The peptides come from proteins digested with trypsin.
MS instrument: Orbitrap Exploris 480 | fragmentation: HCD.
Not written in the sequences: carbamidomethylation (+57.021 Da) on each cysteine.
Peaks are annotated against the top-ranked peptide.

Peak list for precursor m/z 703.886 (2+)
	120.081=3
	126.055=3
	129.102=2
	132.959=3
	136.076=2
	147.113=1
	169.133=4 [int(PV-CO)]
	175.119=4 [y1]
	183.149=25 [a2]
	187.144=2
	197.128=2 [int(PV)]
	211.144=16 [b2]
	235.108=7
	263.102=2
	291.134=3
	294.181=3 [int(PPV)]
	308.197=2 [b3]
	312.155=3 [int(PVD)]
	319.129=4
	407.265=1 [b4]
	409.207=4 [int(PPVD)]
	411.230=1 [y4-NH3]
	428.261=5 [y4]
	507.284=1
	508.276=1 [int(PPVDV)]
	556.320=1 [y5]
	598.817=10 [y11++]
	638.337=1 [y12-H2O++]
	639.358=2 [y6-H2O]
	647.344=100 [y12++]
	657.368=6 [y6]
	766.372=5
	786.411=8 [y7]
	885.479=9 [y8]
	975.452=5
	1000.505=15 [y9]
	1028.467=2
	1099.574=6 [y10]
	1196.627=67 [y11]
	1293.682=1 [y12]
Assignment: LPPVDVETQPGVR
P(correct): 99%
Explained intensity: 87%
Bond coverage: 10 of 12
Neutral mass: 1405.757 Da